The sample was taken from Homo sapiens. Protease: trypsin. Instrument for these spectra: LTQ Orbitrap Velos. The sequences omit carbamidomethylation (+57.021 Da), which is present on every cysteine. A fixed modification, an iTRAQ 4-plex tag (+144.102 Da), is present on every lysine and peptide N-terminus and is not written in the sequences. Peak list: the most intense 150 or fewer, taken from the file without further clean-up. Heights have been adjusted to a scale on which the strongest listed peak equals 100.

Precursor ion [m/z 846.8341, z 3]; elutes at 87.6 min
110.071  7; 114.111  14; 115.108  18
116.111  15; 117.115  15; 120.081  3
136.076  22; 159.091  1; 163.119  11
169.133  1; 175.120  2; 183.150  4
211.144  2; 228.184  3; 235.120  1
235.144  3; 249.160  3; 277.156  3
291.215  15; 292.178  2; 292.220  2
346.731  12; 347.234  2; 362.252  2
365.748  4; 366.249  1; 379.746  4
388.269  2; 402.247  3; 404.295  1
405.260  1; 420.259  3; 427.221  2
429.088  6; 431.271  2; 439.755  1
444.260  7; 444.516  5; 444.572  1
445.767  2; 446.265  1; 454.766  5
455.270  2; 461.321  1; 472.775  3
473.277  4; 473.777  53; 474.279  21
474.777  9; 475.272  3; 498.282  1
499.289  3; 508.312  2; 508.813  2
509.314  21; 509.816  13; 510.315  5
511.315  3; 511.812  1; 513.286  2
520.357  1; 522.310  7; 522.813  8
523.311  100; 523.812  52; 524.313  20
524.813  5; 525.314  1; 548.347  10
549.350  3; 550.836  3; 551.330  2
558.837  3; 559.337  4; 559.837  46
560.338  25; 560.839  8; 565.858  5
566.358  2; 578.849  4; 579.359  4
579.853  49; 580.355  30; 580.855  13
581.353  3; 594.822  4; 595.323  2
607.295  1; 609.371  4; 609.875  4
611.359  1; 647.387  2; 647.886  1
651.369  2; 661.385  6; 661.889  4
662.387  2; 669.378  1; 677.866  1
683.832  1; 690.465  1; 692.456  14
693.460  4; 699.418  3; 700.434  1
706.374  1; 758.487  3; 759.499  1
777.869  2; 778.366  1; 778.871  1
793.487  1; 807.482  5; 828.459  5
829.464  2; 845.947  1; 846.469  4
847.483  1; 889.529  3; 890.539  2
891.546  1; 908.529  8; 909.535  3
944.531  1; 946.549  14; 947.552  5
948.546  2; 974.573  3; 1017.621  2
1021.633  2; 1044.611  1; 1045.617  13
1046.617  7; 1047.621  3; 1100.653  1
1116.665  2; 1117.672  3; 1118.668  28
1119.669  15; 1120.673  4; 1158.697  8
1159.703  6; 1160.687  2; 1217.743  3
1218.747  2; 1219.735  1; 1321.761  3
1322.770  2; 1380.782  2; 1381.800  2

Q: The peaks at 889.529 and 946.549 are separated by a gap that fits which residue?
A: Peak-to-peak difference 57.020; matches glycine (G), residue mass 57.021.

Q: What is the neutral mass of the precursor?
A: 2537.480 Da, calculated as (m/z − 1.00728) × 3.

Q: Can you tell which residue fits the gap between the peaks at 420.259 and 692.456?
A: That is a gap of 272.197, so it matches lysine (K) with an iTRAQ 4-plex tag (residue mass 272.197).

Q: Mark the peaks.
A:
y1 291.215
y2 420.259
y3 692.456
y3^2 346.731
y4 807.482
y5 908.529
y5^2 454.766
y7 1118.668
y7^2 559.837
y8 1217.743
y8^2 609.371
b2 548.347
b4 758.487
b4^2 379.746
b5 889.529
b6 946.549
b6^2 473.777
b7 1045.617
b7^2 523.311
b8 1158.697
b8^2 579.853
b9 1321.761
b9^2 661.385
y2-H2O 402.247
y5-H2O^2 445.767
y7-H2O 1100.653
y7-H2O^2 550.836
a2 520.357
a7 1017.621
int. PL-CO 183.150
int. PL 211.144
int. IY-CO 249.160
int. IY 277.156
int. PLTD 427.221
int. IYVP 473.277
int. PLMGVI 611.359
int. PLTDK 699.418
int. PLTDKE 828.459
immonium Y 136.076
reporter ion 114.111
reporter ion 115.108
reporter ion 116.111
reporter ion 117.115
y1 M+1 292.220
y3^2 M+1 347.234
y5-H2O^2 M+1 446.265
y5^2 M+1 455.270
b6^2 M+1 474.279
b6^2 M+2 474.777
b7^2 M+1 523.812
b7^2 M+2 524.313
b7^2 M+3 524.813
b2 M+1 549.350
y7^2 M+1 560.338
y7^2 M+2 560.839
b8^2 M+1 580.355
b8^2 M+2 580.855
b8^2 M+3 581.353
y8^2 M+1 609.875
b9^2 M+1 661.889
b9^2 M+2 662.387
y3 M+1 693.460
int. PLTDKE M+1 829.464
b5 M+1 890.539
b5 M+2 891.546
y5 M+1 909.535
b6 M+1 947.552
b7 M+1 1046.617
b7 M+2 1047.621
y7 M+1 1119.669
y7 M+2 1120.673
b8 M+1 1159.703
y8 M+1 1218.747
b9 M+1 1322.770

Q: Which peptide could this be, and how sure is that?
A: MKPLMGVIYVPLTDKEK
Est. probability: 99%